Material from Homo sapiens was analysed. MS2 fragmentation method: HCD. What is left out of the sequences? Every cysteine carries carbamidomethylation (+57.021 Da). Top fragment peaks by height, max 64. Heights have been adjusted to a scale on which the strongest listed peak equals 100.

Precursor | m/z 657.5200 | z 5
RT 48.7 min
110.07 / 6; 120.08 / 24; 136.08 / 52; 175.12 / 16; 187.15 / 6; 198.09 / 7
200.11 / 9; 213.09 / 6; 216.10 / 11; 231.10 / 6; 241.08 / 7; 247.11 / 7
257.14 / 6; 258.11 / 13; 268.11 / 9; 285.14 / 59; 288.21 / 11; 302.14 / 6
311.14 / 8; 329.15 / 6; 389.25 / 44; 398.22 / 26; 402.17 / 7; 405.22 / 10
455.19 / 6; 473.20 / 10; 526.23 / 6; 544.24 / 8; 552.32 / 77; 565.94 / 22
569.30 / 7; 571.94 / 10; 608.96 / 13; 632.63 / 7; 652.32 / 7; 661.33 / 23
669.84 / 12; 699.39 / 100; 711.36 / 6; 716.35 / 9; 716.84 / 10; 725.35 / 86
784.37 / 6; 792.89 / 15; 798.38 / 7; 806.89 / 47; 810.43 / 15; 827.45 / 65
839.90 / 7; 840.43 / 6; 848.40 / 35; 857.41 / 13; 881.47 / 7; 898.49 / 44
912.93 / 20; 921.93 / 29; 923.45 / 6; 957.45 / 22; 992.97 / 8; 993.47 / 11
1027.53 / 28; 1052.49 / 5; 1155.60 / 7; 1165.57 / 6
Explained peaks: 110.07 (H immonium), 120.08 (F immonium), 136.08 (Y immonium), 175.12 (y1+), 198.09 (int(SQ-H2O)), 200.11 (int(AQ)), 213.09 (int(TE-H2O)), 216.10 (int(SQ)), 231.10 (int(TE)), 257.14 (a2+), 258.11 (int(EQ)), 285.14 (b2+), 288.21 (y2+), 302.14 (int(TEA)), 311.14 (int(QEA-H2O)), 329.15 (int(QEA)), 389.25 (y3+), 398.22 (b3+), 402.17 (int(GSQE)), 405.22 (y6-H2O++), 552.32 (y4+), 569.30 (y9-H2O++), 571.94 (b15+++), 652.32 (b12-H2O++), 661.33 (b12++), 699.39 (y5+), 716.35 (b13-H2O++), 716.84 (b13-NH3++), 725.35 (b13++), 798.38 (b14-NH3++), 806.89 (b14++), 810.43 (y6-NH3+), 827.45 (y6+), 848.40 (b15-H2O++), 857.41 (b15++), 881.47 (y7-NH3+), 898.49 (y7+), 912.93 (b16-H2O++), 921.93 (b16++), 957.45 (b17++), 992.97 (b18++), 993.47 (b18++ M+1), 1027.53 (y8+), 1155.60 (y9+)
Leading candidate: FHIGSNALNHTEQYTEAAGSQEAQFYTLR
ID confidence: high, 99%
PTMs: none
Error: +9.3 ppm
Matched intensity: 86%
Cleavages seen: 18 of 28
Protein match: Xaa-Arg dipeptidase (PM20D2, Q8IYS1)
Stretches of unproven order: F1-H2, G4-E12, G19-S20